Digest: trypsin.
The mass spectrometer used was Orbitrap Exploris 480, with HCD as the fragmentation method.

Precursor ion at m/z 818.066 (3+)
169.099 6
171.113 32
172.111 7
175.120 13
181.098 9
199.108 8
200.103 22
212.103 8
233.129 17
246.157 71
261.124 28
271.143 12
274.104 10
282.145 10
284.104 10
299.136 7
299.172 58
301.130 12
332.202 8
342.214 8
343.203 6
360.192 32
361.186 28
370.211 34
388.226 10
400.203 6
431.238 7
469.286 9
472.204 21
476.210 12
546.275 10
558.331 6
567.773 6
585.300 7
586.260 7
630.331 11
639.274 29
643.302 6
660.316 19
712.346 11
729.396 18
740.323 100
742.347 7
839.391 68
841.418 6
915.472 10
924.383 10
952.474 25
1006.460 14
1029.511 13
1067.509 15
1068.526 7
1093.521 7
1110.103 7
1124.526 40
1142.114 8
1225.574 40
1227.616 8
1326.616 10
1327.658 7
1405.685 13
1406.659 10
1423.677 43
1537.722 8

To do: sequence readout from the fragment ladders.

The precursor ion (m/z 818.066, charge 3+) has a neutral mass of 2451.176 Da.

In the y series, reading runs from the C-terminus and begins at water plus a proton (19.018):
y1 175.120: +156.102 = R
y2 246.157: +71.037 = A
y3 361.186: +115.029 = D
y4 476.210: +115.024 = D
y5 639.274: +163.064 = Y
y6 740.323: +101.049 = T
y7 839.391: +99.068 = V
y8 952.474: +113.083 = L/I
y9 1067.509: +115.035 = D
y10 1124.526: +57.017 = G
y11 1225.574: +101.048 = T
y12 1326.616: +101.042 = T
y13 1423.677: +97.061 = P
y14 1537.722: +114.045 = N
MH+ minus the last y ion: 914.46 = an open gap

b-ion ladder, read starting at the N-terminus, from a single proton (1.007):
b2 171.113: +170.106 = maybe A + V, or G + L/I; order not shown
b3 299.172: +128.059 = Q
b4 370.211: +71.039 = A
b6 630.331: +260.120 = maybe L/I + M(+15.99), or P + Y; order not shown
b7 729.396: +99.065 = V
b8 915.472: +186.076 = W
b9 1029.511: +114.039 = N
b11 1227.616: +198.105 = maybe P + T; order not shown

Result: {170.106}QA{260.120}VWNPTTGDLVTYDDAR, incomplete where a mass is shown. Leu and Ile weigh the same, so both are written L.

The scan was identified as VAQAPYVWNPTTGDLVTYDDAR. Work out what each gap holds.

170.106 = VA (calculated 170.106)
260.120 = PY (calculated 260.116)
Total: 2451.171 Da calculated, 2451.176 Da from the precursor.

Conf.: very high, 99%
Peak annotations:
int AP: 169.099
b2: 171.113
int AQ-CO: 172.111
y1: 175.120
y3(2+): 181.098
int PT: 199.108
int AQ: 200.103
int NP: 212.103
int PY-CO: 233.129
y2: 246.157
int PY: 261.124
int AQA: 271.143
int TGD: 274.104
b3-NH3: 282.145
b3: 299.172
int WN: 301.130
a4: 342.214
int PYV: 360.192
y3: 361.186
b4: 370.211
int PTTGD: 472.204
y4: 476.210
int PYVW: 546.275
b6: 630.331
y5: 639.274
int PYVWN: 660.316
y13(2+): 712.346
b7: 729.396
y6: 740.323
y7: 839.391
b8: 915.472
y8: 952.474
b9: 1029.511
y9: 1067.509
y19-H2O(2+): 1068.526
y10: 1124.526
y11: 1225.574
b11: 1227.616
y12: 1326.616
y13-H2O: 1405.685
y13-NH3: 1406.659
y13: 1423.677
y14: 1537.722